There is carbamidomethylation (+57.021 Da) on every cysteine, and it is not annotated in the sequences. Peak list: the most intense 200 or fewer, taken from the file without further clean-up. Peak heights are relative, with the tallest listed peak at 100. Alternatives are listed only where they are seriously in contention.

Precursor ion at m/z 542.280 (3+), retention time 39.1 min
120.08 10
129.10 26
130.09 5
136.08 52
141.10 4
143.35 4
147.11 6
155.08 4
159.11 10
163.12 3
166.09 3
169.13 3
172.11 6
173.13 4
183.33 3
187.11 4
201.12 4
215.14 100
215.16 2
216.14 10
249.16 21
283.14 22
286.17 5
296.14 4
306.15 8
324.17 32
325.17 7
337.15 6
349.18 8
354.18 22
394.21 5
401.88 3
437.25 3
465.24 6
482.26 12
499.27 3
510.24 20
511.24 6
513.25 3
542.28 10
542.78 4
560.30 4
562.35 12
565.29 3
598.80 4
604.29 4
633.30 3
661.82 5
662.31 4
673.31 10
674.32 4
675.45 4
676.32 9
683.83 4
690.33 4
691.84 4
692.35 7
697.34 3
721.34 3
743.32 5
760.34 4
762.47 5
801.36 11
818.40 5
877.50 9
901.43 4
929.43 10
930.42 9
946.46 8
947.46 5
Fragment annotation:
* 215.14 = y2
* 286.17 = y3
* 187.11 = b2
* 324.17 = b3
* 510.24 = b4
* 673.31 = b5
* 801.36 = b6
* 929.43 = b7
* 306.15 = b3-H2O
* 661.82 = b11-NH3++
* 697.34 = b12-NH3++
* 159.11 = a2
* 901.43 = a7
* 542.28 = prec+++
* 155.08 = int(PG)
* 283.14 = int(PGQ)
* 354.18 = int(PGQA)
* 136.08 = imm(Y)
* 216.14 = y2 isotope
* 325.17 = b3 isotope
* 511.24 = b4 isotope
* 930.42 = b7 isotope
Proposed sequence: SVHWYQQKPGQAPV 99%
Molecular formula: C75H109N21O20
Explained intensity: 57%
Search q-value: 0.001
Protein's organism: Homo sapiens
Observed mass: 1623.818 Da
Order taken from the database: S1-V2, K8-Q11, P13-V14

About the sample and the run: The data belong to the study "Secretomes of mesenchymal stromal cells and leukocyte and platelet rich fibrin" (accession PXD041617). Origin (species): Homo sapiens. The sample: material: L-PRF conditioned medium; extract: conditioned medium, 3 kDa ultrafiltration. Proteins were digested with trypsin. Fragmentation by HCD; spectra measured on LTQ Orbitrap Elite.